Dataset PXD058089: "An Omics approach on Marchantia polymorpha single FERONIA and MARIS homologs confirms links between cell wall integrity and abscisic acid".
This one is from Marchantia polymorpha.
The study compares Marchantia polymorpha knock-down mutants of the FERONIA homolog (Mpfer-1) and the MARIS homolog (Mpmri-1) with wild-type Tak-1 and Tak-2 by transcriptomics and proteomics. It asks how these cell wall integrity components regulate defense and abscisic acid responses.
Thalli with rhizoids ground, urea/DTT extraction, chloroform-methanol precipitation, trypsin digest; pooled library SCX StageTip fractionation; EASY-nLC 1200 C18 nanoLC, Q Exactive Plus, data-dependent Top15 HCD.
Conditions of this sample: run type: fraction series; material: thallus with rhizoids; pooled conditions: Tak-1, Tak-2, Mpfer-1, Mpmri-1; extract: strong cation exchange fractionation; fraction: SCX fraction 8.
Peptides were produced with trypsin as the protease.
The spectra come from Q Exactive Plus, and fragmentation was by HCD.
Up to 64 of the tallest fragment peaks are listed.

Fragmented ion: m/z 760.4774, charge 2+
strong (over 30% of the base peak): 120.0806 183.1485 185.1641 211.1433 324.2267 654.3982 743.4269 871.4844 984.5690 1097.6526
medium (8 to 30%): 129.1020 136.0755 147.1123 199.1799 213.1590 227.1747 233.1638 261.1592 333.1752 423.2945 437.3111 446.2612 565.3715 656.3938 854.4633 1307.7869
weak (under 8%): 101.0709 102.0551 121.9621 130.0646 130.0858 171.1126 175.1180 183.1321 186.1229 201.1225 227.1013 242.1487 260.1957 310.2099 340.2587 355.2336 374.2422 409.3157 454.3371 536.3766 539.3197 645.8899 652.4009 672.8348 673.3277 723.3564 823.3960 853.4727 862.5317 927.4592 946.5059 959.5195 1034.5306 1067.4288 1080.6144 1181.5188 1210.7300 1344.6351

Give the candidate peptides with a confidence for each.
{"VIPIILQSPLIGEK": "99%"}

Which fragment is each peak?
y1 (147.1123); y3 (333.1752); y4 (446.2612); y6 (656.3938); y7 (743.4269); y8 (871.4844); y9 (984.5690); y10 (1097.6526); y11 (1210.7300); y12 (1307.7869); y12 2+ (654.3982); b2 (213.1590); b3 (310.2099); b4 (423.2945); b5 (536.3766); y1-H2O (129.1020); y1-NH3 (130.0858); y8-H2O (853.4727); y8-NH3 (854.4633); y12-NH3 2+ (645.8899); a2 (185.1641); internal IG (171.1126); internal IP-CO (183.1485); internal II-CO (199.1799); internal IP (211.1433); internal II (227.1747); internal LQ (242.1487); internal IPI (324.2267); internal IIL (340.2587); internal ILQ (355.2336); internal IPII (437.3111); internal PIILQ (565.3715); internal PIILQS (652.4009); imm. Q (101.0709); imm. E (102.0551)